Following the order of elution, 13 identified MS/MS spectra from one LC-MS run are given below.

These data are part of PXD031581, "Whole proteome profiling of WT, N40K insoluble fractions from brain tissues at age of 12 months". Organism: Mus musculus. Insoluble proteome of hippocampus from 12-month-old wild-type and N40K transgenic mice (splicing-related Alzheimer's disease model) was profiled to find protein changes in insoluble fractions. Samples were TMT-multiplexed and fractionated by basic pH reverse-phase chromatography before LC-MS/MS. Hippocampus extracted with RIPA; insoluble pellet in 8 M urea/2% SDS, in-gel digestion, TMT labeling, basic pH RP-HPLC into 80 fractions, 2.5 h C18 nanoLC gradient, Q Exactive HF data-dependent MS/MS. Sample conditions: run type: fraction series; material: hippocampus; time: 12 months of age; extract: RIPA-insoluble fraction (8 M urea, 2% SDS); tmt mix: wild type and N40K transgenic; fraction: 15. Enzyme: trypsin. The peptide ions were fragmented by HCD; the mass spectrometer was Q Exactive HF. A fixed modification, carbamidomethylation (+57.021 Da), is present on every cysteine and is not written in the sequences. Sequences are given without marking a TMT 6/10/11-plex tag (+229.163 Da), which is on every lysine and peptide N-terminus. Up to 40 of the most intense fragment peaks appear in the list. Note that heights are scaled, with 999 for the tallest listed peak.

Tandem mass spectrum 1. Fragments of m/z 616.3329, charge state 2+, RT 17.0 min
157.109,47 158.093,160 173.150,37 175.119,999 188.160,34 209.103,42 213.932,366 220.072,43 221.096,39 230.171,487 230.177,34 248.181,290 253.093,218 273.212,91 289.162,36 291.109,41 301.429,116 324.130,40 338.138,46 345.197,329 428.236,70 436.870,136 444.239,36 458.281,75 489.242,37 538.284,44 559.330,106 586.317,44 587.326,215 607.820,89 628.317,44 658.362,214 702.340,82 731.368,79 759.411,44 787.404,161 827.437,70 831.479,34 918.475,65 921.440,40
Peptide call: DLEAENRR
Chance of being right: 0.99
Bonds covered: 6 of 7
Species: Mus musculus
Order not shown by the fragments: N6-R7
Ion assignments:
| m/z | ion |
|---|---|
| 157.109 | y1-H2O |
| 158.093 | y1-NH3 |
| 175.119 | y1 |
| 230.171 | whole tag |
| 345.197 | b1 |
| 428.236 | y3-NH3 |
| 444.239 | y7++ |
| 458.281 | b2 |
| 559.330 | a3 |
| 587.326 | b3 |
| 607.820 | parent-NH3++ |
| 628.317 | y5-NH3 |
| 658.362 | b4 |
| 759.411 | a5 |
| 787.404 | b5 |

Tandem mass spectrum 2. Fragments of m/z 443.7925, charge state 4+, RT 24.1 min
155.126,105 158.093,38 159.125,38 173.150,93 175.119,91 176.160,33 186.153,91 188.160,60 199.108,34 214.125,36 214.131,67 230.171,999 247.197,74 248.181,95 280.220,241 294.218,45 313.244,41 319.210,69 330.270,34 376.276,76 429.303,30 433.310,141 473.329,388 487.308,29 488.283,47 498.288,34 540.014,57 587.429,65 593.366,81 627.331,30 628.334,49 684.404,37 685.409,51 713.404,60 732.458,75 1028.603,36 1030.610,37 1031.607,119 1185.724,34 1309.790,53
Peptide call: KPEEKPK
Chance of being right: 0.95
Bonds covered: 3 of 6
Order not shown by the fragments: P2-K5
Ion assignments:
| m/z | ion |
|---|---|
| 230.171 | whole tag |
| 294.218 | b1++ |
| 376.276 | y1 |
| 473.329 | y2 |
| 587.429 | b1 |
| 593.366 | y6++ |
| 1185.724 | y6 |

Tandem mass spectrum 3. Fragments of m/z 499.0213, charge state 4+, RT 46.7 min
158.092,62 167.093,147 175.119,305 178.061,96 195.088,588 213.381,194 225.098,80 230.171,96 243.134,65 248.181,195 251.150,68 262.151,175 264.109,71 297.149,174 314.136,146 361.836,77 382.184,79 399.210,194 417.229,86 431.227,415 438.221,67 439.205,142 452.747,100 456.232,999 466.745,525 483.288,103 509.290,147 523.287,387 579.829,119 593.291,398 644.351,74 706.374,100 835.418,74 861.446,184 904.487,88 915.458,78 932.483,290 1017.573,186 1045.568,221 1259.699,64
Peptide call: RNMTEALLELHGHSR
Chance of being right: 0.99
Bonds covered: 10 of 14
Species: Mus musculus
Order not shown by the fragments: R1-E5
Ion assignments:
| m/z | ion |
|---|---|
| 158.092 | y1-NH3 |
| 167.093 | int(HG-CO) |
| 175.119 | y1 |
| 195.088 | int(HG) |
| 225.098 | int(HS) |
| 230.171 | whole tag |
| 243.134 | int(LE) |
| 251.150 | int(LH) |
| 262.151 | y2 |
| 297.149 | y5++ |
| 382.184 | y3-NH3 |
| 399.210 | y3 |
| 431.227 | b5++ |
| 438.221 | y4-H2O |
| 439.205 | y4-NH3 |
| 456.232 | y4 |
| 466.745 | b6++ |
| 483.288 | b2-NH3 |
| 523.287 | b7++ |
| 579.829 | b8++ |
| 593.291 | y5 |
| 644.351 | b9++ |
| 706.374 | y6 |
| 835.418 | y7 |
| 861.446 | b5 |
| 904.487 | a6 |
| 915.458 | b6-NH3 |
| 932.483 | b6 |
| 1017.573 | a7 |
| 1045.568 | b7 |

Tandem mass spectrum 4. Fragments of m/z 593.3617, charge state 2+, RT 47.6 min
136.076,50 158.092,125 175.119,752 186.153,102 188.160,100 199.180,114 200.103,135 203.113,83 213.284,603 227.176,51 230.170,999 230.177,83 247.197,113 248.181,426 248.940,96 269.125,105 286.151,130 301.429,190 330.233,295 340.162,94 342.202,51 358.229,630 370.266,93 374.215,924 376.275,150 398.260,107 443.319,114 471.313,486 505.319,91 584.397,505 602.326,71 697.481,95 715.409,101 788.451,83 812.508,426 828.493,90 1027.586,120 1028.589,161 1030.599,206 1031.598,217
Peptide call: QLLLDAQR
Chance of being right: 0.99
Bonds covered: 6 of 7
Species: Mus musculus
Order not shown by the fragments: A6-Q7
Ion assignments:
| m/z | ion |
|---|---|
| 158.092 | y1-NH3 |
| 175.119 | y1 |
| 199.180 | int(LL-CO) |
| 200.103 | int(AQ) |
| 227.176 | int(LL) |
| 230.170 | whole tag |
| 286.151 | y2-NH3 |
| 330.233 | a1 |
| 342.202 | int(LLD) |
| 358.229 | b1 |
| 374.215 | y3 |
| 443.319 | a2 |
| 471.313 | b2 |
| 584.397 | b3 |
| 602.326 | y5 |
| 697.481 | b4 |
| 715.409 | y6 |
| 812.508 | b5 |
| 828.493 | y7 |

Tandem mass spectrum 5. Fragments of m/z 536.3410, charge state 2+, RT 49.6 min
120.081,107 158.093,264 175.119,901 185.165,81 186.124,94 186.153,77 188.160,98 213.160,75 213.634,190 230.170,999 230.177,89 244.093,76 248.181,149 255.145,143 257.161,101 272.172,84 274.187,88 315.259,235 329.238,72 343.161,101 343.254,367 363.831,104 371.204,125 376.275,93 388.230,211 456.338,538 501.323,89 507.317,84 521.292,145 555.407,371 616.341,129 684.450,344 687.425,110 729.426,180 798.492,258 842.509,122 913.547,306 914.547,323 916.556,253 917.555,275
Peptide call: LLVENVR
Chance of being right: 0.99
Bonds covered: 6 of 6
Order not shown by the fragments: none
Ion assignments:
| m/z | ion |
|---|---|
| 158.093 | y1-NH3 |
| 175.119 | y1 |
| 185.165 | int(LV-CO) |
| 213.160 | int(LV) |
| 230.170 | whole tag |
| 244.093 | int(EN) |
| 257.161 | y2-NH3 |
| 274.187 | y2 |
| 315.259 | a1 |
| 343.161 | int(VEN) |
| 343.254 | b1 |
| 371.204 | y3-NH3 |
| 388.230 | y3 |
| 456.338 | b2 |
| 555.407 | b3 |
| 616.341 | y5 |
| 684.450 | b4 |
| 729.426 | y6 |
| 798.492 | b5 |

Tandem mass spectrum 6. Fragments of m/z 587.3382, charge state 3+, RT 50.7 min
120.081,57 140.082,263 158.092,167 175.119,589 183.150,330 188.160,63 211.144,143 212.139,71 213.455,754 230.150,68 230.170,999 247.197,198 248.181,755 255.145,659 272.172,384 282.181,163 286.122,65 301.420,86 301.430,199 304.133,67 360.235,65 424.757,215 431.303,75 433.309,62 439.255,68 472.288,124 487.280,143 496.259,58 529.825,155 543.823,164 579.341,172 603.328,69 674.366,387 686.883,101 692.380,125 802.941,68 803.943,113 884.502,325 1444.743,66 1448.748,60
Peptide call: KCEPIAMTVPR
Chance of being right: 0.99
Bonds covered: 7 of 10
Species: Mus musculus
Order not shown by the fragments: K1-E3, T8-V9
Ion assignments:
| m/z | ion |
|---|---|
| 158.092 | y1-NH3 |
| 175.119 | y1 |
| 230.170 | whole tag |
| 255.145 | y2-NH3 |
| 272.172 | y2 |
| 282.181 | int(PIA) |
| 286.122 | int(AMT-H2O) |
| 304.133 | int(AMT) |
| 472.288 | y4 |
| 487.280 | b4++ |
| 543.823 | b5++ |
| 579.341 | b6++ |
| 603.328 | y5 |
| 674.366 | y6 |
| 884.502 | y8 |

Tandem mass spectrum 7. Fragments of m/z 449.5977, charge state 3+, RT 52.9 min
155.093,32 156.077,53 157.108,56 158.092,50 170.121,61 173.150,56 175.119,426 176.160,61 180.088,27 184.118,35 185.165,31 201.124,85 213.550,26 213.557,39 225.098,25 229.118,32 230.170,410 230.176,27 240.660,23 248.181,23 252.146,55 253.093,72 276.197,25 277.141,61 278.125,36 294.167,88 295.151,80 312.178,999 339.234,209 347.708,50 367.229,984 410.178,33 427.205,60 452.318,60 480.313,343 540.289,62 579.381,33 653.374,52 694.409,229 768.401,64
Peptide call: HLVDLLDHR
Chance of being right: 0.99
Bonds covered: 8 of 8
Species: Mus musculus
Order not shown by the fragments: none
Ion assignments:
| m/z | ion |
|---|---|
| 157.108 | y1-H2O |
| 158.092 | y1-NH3 |
| 175.119 | y1 |
| 184.118 | b1++ |
| 201.124 | int(DL-CO) |
| 225.098 | int(DH-CO) |
| 229.118 | int(DL) |
| 230.170 | whole tag |
| 240.660 | b2++ |
| 253.093 | int(DH) |
| 294.167 | y2-H2O |
| 295.151 | y2-NH3 |
| 312.178 | y2 |
| 339.234 | a1 |
| 347.708 | b4++ |
| 367.229 | b1 |
| 410.178 | y3-NH3 |
| 427.205 | y3 |
| 452.318 | a2 |
| 480.313 | b2 |
| 540.289 | y4 |
| 579.381 | b3 |
| 653.374 | y5 |
| 694.409 | b4 |
| 768.401 | y6 |

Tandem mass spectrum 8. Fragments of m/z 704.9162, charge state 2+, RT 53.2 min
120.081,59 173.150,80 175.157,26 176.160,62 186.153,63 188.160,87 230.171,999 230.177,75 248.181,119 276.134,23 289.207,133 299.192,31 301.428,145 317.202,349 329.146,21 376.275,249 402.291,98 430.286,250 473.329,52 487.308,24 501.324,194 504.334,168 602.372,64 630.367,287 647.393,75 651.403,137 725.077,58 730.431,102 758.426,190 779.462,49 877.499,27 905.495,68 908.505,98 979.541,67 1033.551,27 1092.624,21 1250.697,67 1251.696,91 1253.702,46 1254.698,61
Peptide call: SLAEQFQK
Chance of being right: 0.99
Bonds covered: 7 of 7
Species: Mus musculus
Order not shown by the fragments: none
Ion assignments:
| m/z | ion |
|---|---|
| 120.081 | Imm-F |
| 230.171 | whole tag |
| 276.134 | int(QF) |
| 289.207 | a1 |
| 317.202 | b1 |
| 329.146 | int(AEQ) |
| 376.275 | y1 |
| 402.291 | a2 |
| 430.286 | b2 |
| 473.329 | a3 |
| 487.308 | y2-NH3 |
| 501.324 | b3 |
| 504.334 | y2 |
| 602.372 | a4 |
| 630.367 | b4 |
| 651.403 | y3 |
| 730.431 | a5 |
| 758.426 | b5 |
| 779.462 | y4 |
| 877.499 | a6 |
| 905.495 | b6 |
| 908.505 | y5 |
| 979.541 | y6 |
| 1033.551 | b7 |
| 1092.624 | y7 |

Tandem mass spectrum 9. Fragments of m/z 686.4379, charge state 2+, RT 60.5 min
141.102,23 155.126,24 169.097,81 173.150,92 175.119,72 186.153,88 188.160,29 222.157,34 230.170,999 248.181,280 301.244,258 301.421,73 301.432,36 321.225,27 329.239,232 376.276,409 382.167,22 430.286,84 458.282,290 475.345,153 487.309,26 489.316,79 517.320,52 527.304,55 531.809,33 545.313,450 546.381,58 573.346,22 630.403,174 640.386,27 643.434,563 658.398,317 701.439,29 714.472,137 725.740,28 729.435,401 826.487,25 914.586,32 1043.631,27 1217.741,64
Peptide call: VESLAPAVK
Chance of being right: 0.99
Bonds covered: 8 of 8
Species: Mus musculus
Order not shown by the fragments: none
Ion assignments:
| m/z | ion |
|---|---|
| 141.102 | int(AP-CO) |
| 169.097 | int(AP) |
| 230.170 | whole tag |
| 301.244 | a1 |
| 329.239 | b1 |
| 376.276 | y1 |
| 430.286 | a2 |
| 458.282 | b2 |
| 475.345 | y2 |
| 517.320 | a3 |
| 527.304 | b3-H2O |
| 545.313 | b3 |
| 546.381 | y3 |
| 630.403 | a4 |
| 640.386 | b4-H2O |
| 643.434 | y4 |
| 658.398 | b4 |
| 701.439 | a5 |
| 714.472 | y5 |
| 729.435 | b5 |
| 826.487 | b6 |
| 914.586 | y7 |
| 1043.631 | y8 |

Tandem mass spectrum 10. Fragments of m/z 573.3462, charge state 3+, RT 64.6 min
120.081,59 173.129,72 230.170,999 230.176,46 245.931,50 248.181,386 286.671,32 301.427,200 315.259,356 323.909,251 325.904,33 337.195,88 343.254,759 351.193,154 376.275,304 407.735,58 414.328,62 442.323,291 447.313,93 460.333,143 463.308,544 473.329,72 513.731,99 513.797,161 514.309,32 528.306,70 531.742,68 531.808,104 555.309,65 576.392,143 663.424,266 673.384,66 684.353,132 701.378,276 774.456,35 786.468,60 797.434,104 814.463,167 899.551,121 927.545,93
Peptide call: RGEELLQSLSK
Chance of being right: 0.99
Bonds covered: 8 of 10
Species: Mus musculus
Order not shown by the fragments: R1-E3
Ion assignments:
| m/z | ion |
|---|---|
| 230.170 | whole tag |
| 286.671 | b3++ |
| 351.193 | b4++ |
| 376.275 | y1 |
| 407.735 | b5++ |
| 463.308 | y2 |
| 528.306 | b7++ |
| 555.309 | b3-NH3 |
| 576.392 | y3 |
| 663.424 | y4 |
| 673.384 | a4 |
| 684.353 | b4-NH3 |
| 701.378 | b4 |
| 774.456 | y5-NH3 |
| 786.468 | a5 |
| 797.434 | b5-NH3 |
| 814.463 | b5 |
| 899.551 | a6 |
| 927.545 | b6 |

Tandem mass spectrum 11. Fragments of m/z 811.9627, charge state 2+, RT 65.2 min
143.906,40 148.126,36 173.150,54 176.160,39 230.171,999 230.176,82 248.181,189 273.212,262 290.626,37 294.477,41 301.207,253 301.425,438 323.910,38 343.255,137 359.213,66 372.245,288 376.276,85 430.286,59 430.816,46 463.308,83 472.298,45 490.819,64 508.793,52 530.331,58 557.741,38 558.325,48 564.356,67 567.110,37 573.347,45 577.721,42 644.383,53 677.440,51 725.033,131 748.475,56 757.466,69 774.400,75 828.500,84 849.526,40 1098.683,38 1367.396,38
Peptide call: AAWTDTALTSK
Chance of being right: 0.99
Bonds covered: 9 of 10
Species: Mus musculus
Order not shown by the fragments: T4-D5
Ion assignments:
| m/z | ion |
|---|---|
| 230.171 | whole tag |
| 273.212 | a1 |
| 301.207 | b1 |
| 372.245 | b2 |
| 376.276 | y1 |
| 463.308 | y2 |
| 530.331 | a3 |
| 558.325 | b3 |
| 564.356 | y3 |
| 677.440 | y4 |
| 748.475 | y5 |
| 774.400 | b5 |
| 849.526 | y6 |

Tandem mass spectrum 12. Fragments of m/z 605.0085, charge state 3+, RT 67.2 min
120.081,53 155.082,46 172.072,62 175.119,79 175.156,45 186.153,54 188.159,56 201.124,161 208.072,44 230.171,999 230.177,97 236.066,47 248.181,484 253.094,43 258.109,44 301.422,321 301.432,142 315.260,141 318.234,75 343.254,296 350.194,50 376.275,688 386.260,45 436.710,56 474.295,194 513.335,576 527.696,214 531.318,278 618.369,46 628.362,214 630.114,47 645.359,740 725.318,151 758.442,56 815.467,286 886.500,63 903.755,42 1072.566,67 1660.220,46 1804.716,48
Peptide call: IMGNLGAADIDHK
Chance of being right: 0.99
Bonds covered: 11 of 12
Species: Mus musculus
Order not shown by the fragments: A8-D9
Ion assignments:
| m/z | ion |
|---|---|
| 172.072 | int(GN) |
| 230.171 | whole tag |
| 253.094 | int(DH) |
| 258.109 | int(AAD) |
| 315.260 | a1 |
| 343.254 | b1 |
| 376.275 | y1 |
| 474.295 | b2 |
| 513.335 | y2 |
| 531.318 | b3 |
| 628.362 | y3 |
| 645.359 | b4 |
| 758.442 | b5 |
| 815.467 | b6 |
| 886.500 | b7 |
| 1072.566 | b9 |

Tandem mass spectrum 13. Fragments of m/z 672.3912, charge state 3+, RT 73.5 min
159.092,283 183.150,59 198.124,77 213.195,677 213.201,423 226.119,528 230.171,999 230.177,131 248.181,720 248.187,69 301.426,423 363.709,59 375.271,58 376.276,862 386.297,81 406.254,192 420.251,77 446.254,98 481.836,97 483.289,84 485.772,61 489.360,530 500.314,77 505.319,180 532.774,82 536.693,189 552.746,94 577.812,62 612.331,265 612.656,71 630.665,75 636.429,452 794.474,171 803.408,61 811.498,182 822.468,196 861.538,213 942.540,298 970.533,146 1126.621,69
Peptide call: NREPLMPSPQFIK
Chance of being right: 0.99
Bonds covered: 8 of 12
Order not shown by the fragments: N1-R2, E3-P4, P7-S8, P9-Q10
Ion assignments:
| m/z | ion |
|---|---|
| 230.171 | whole tag |
| 363.709 | b4++ |
| 376.276 | y1 |
| 420.251 | b5++ |
| 483.289 | b2-NH3 |
| 485.772 | b6++ |
| 489.360 | y2 |
| 500.314 | b2 |
| 577.812 | b8++ |
| 612.331 | b3-NH3 |
| 636.429 | y3 |
| 822.468 | b5-NH3 |
| 861.538 | y5 |
| 942.540 | a6 |
| 970.533 | b6 |